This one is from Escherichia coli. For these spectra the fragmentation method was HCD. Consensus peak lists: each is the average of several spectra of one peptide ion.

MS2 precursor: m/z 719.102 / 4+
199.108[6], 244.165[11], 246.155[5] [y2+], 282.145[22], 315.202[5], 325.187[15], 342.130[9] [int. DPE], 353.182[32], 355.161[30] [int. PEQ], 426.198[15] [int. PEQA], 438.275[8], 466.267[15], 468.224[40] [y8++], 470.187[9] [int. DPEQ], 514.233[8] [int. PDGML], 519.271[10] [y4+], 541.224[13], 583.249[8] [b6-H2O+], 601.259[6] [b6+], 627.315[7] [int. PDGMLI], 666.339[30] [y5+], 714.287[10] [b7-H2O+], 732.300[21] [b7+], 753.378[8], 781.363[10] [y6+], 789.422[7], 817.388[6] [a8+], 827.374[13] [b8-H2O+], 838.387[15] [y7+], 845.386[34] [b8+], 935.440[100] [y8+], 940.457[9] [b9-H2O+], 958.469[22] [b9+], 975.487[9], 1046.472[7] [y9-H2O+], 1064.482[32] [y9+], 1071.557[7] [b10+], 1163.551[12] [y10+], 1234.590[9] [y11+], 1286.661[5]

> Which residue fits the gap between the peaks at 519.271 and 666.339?
For a gap of 147.068, the match is phenylalanine (F), with residue mass 147.068.

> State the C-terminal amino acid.
R, that is, arginine.

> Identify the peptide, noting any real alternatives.
* PSFPDGMLILVDPEQAVEPGDFC(+57.02)IAR, 99%